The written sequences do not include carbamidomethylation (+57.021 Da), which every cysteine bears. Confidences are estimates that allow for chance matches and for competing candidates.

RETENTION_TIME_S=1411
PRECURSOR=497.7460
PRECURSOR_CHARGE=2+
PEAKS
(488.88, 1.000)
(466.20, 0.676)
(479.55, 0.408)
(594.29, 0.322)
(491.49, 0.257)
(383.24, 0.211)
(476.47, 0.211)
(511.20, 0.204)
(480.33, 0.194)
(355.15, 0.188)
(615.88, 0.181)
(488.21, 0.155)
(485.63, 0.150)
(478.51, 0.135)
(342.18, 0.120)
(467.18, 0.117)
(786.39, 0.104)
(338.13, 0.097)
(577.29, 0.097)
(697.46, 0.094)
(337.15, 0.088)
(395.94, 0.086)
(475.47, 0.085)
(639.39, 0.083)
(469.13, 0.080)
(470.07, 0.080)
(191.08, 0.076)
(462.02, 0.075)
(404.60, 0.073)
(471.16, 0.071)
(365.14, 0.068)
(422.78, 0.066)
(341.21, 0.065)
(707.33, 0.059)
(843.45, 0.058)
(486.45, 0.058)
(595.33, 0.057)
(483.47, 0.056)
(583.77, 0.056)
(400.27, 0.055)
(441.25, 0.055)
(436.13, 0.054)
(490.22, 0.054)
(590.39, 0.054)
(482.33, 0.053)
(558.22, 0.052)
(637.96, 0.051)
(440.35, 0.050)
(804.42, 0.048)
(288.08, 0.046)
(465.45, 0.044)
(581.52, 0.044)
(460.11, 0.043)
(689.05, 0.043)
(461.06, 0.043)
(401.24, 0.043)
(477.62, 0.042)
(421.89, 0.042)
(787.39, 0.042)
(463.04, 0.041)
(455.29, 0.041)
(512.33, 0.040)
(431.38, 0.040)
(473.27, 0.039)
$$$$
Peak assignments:
y(2): 191.08
y(3): 338.13
y(4): 466.20
y(5): 594.29
y(6): 707.33
b(3): 288.08
b(7): 804.42
y(5)-NH3: 577.29
y(7)-H2O(2+): 395.94
b(4)-H2O: 383.24
b(5)-H2O: 511.20
b(6)-H2O: 639.39
b(7)-H2O: 786.39
b(8)-H2O: 843.45
precursor-H2O(2+): 488.88
y(4) isotope: 467.18
y(5) isotope: 595.33
Top hit: EGTLQKFGD - secure
PTMs: none | Molecular formula: C43H67N11O16 | Calculated monoisotopic mass: 993.4767 Da | Precursor error: +0.7 ppm | Cleavages seen: 5 of 8 | Specificity: one end was not made by the enzyme | Order not shown by the fragments: E1-T3, G8-D9

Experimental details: The sample: run type: standard; material: synthetic tryptic peptide pool. Precursors were fragmented using CID; instrument: Orbitrap Fusion ETD. Fragment masses are of low resolution, good to about 0.5 m/z. Material: synthetic peptides.